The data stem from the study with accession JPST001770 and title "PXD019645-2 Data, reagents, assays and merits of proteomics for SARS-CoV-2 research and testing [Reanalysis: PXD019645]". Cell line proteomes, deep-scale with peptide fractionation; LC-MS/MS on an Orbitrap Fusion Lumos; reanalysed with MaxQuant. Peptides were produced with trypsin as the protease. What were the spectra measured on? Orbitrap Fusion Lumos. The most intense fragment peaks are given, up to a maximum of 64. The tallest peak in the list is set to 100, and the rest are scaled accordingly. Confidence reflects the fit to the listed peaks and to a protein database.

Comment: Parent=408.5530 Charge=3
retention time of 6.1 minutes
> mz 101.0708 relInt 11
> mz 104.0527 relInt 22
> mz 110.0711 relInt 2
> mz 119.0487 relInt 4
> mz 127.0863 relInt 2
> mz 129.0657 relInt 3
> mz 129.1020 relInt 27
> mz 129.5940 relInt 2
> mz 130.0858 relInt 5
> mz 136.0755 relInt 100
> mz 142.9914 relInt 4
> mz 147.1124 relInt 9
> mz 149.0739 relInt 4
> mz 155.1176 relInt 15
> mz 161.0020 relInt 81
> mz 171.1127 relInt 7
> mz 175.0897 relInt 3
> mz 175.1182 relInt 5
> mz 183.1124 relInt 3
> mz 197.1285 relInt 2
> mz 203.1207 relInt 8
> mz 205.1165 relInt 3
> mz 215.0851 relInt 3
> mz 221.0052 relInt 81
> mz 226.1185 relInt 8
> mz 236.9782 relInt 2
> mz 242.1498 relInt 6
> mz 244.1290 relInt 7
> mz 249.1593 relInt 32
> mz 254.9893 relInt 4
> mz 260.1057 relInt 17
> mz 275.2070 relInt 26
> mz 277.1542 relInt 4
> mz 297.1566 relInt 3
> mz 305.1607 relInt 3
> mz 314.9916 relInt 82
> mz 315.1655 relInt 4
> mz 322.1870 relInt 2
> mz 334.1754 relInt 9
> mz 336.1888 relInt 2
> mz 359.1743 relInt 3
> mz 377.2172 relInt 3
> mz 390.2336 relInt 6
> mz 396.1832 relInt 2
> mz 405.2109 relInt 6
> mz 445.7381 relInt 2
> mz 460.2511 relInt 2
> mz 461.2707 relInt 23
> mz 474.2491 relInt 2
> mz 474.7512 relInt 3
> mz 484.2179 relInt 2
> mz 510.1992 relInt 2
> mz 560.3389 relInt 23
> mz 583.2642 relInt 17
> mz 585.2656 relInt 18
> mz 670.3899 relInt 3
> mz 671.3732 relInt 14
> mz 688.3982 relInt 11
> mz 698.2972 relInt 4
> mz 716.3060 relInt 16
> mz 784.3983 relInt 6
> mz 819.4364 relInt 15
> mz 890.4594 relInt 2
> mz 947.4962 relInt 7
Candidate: YLGAMQVADKK
Posterior probability: 99%
Molecular formula: C54H90N14O16S; Matched intensity: 51%; Order not shown by the fragments: Y1-L2
Labelled peaks: 101.0708 (imm(Q)), 104.0527 (imm(M)), 129.0657 (int(GA)), 129.1020 (y1-H2O), 129.5940 (y2-NH3++), 130.0858 (y1-NH3), 136.0755 (imm(Y)), 147.1124 (y1), 171.1127 (int(LG)), 242.1498 (int(LGA)), 244.1290 (int(DK)), 249.1593 (a2), 260.1057 (int(MQ)), 275.2070 (y2), 277.1542 (b2), 315.1655 (int(ADK)), 334.1754 (b3), 336.1888 (y6-NH3++), 359.1743 (int(MQV)), 377.2172 (a4), 390.2336 (y3), 405.2109 (b4), 445.7381 (y8++), 461.2707 (y4), 474.2491 (y9++), 474.7512 (y9++ M+1), 560.3389 (y5), 670.3899 (y6-H2O), 671.3732 (y6-NH3), 688.3982 (y6), 819.4364 (y7), 947.4962 (y9)